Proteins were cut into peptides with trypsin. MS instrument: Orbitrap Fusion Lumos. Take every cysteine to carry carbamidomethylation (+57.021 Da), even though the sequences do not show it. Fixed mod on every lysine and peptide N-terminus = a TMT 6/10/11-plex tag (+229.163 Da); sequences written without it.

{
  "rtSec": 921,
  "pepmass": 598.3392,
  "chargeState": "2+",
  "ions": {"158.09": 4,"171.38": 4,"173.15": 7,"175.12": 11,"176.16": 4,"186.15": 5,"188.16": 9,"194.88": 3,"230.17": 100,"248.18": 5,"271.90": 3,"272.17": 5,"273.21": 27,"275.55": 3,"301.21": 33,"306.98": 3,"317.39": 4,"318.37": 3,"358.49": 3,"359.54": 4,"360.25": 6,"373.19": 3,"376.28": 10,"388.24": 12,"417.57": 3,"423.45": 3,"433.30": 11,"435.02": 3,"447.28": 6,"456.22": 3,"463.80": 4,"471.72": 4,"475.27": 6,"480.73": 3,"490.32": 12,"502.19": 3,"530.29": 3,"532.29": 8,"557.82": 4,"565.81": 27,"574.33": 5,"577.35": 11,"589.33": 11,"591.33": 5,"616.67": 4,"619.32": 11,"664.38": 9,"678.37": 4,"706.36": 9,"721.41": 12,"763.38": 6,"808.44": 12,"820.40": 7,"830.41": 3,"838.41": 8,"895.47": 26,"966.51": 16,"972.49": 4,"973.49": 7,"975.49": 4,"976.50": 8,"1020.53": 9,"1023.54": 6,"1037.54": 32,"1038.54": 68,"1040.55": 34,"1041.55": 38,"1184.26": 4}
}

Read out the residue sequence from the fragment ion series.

The precursor m/z of 598.3392 at charge 2+ translates to a neutral mass of 1194.664 Da.

y series, read from the C-terminus, starting from water plus a proton (19.018):
y1 376.28: +357.26 = K(+229.16)
y2 433.30: +57.02 = G
y3 490.32: +57.02 = G
y4 577.35: +87.03 = S
y5 664.38: +87.03 = S
y6 721.41: +57.03 = G
y7 808.44: +87.03 = S
y8 895.47: +87.03 = S
From the final y ion to the full peptide (MH+): 300.20 = A with the terminal +229.16

b series, read from the N-terminus, beginning at a proton (1.007):
b1 301.21: +300.20 = A with the terminal +229.16
b2 388.24: +87.03 = S
b3 475.27: +87.03 = S
b4 532.29: +57.02 = G
b5 619.32: +87.03 = S
b6 706.36: +87.04 = S
b7 763.38: +57.02 = G
b8 820.40: +57.02 = G
Subtract the last b ion from the whole peptide (MH+, less water): 357.26 = K(+229.16)

The assignment is ASSGSSGGK, and calculation gives its mass as 1194.661 Da.

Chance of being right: 0.99
Fragment ions: 230.17: cleaved tag, 301.21: b1, 273.21: a1, 895.47: y8, 490.32: y3, 721.41: y6, 388.24: b2, 808.44: y7, 577.35: y4, 433.30: y2, 619.32: b5, 589.33: prec-H2O^2+, 376.28: y1, 664.38: y5, 706.36: b6, 532.29: b4, 820.40: b8, 763.38: b7, 475.27: b3, 360.25: a2, 447.28: a3, 591.33: a5, 678.37: a6